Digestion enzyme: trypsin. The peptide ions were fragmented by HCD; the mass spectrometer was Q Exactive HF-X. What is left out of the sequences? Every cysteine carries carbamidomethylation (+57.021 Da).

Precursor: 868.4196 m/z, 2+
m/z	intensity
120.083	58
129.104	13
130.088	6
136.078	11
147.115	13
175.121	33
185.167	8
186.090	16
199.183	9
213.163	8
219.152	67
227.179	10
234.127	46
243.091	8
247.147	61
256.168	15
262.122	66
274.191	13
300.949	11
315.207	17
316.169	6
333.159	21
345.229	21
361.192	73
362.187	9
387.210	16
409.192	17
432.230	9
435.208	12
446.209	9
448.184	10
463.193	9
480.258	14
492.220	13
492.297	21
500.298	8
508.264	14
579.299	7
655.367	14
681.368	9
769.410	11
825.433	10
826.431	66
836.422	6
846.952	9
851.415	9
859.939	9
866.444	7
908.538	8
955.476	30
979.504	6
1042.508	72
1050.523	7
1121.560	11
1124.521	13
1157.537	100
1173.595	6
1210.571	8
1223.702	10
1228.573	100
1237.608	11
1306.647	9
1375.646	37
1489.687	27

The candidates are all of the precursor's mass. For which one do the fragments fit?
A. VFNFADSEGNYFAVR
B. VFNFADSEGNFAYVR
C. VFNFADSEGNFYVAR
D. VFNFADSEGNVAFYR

A, i.e. VFNFADSEGNYFAVR.

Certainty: very strong, 99%
What each peak is: 175.121 (y1); 274.191 (y2); 345.229 (y3); 492.297 (y4); 655.367 (y5); 769.410 (y6); 826.431 (y7); 955.476 (y8); 1042.508 (y9); 1157.537 (y10); 1228.573 (y11); 1375.646 (y12); 1489.687 (y13); 247.147 (b2); 361.192 (b3); 508.264 (b4); 579.299 (b5); 1210.571 (y11-H2O); 219.152 (a2); 234.127 (internal-FN-CO); 262.122 (internal-FN); 333.159 (internal-NFA); 409.192 (internal-FNF); 120.083 (imm F); 136.078 (imm Y)
Probable co-eluting peptide: VLSMGQADVDAFENLK/2 at m/z 868.94, with 147.115 (y1); 213.163 (b2); 836.422 (y7); 1050.523 (y9); 1121.560 (y10); 1306.647 (y12)